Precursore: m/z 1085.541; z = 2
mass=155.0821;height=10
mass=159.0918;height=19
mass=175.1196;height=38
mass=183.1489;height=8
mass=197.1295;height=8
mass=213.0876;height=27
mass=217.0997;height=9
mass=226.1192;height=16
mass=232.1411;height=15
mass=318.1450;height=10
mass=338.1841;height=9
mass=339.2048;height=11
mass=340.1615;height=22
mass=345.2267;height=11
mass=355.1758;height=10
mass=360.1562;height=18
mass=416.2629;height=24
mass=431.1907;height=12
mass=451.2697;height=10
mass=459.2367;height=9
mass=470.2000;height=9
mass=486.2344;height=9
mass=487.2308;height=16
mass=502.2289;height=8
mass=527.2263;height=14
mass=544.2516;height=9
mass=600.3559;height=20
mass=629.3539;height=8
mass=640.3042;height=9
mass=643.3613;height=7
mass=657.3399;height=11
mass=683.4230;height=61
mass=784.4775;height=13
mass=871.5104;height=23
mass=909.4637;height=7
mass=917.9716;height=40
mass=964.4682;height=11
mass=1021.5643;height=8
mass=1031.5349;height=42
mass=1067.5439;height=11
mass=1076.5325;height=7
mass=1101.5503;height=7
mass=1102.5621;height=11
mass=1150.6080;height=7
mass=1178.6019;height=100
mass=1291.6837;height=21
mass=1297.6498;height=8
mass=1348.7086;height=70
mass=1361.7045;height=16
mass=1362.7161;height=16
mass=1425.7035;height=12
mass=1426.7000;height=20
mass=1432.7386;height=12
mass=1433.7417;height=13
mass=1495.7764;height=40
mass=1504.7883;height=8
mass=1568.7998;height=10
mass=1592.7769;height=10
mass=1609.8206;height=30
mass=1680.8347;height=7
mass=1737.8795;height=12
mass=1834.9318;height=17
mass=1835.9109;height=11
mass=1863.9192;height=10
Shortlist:
  FSTPGANFGIFC(cam)STPGIALGR	0.99
Chemical formula: C98H148N26O28S | Monoisotopic mass: 2169.0677 Da | Cleavages seen: 15 of 20 | Protein match: Enoyl-CoA hydratase domain-containing protein 3, mitochondrial (A0A8R1WL64) | Location: 149-169 | Taxon: Bombyx mori | Neutral mass: 2169.067 Da
Assignments: y1 (175.1196); y2 (232.1411); y3 (345.2267); y4 (416.2629); y7 (683.4230); y8 (784.4775); y9 (871.5104); y10 (1031.5349); y11 (1178.6019); y12 (1291.6837); y13 (1348.7086); y14 (1495.7764); y15 (1609.8206); y17 (1737.8795); y18 (1834.9318); y18^2 (917.9716); y18-17^2 (909.4637); b2-18 (217.0997); b3-18 (318.1450); parent-18^2 (1076.5325); internal PG (155.0821); internal PGA (226.1192); internal PGIA (339.2048); internal PGAN (340.1615); internal PGANF (487.2308); internal PGANFG (544.2516)

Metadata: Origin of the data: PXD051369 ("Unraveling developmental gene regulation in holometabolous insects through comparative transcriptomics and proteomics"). The sample was prepared from Bombyx mori. Conditions of this sample: material: whole animal; time: pupa, day 3 post-pupation; stage: pupa. The digestion used trypsin. The instrument was Orbitrap Exploris 480, and the fragmentation method was HCD.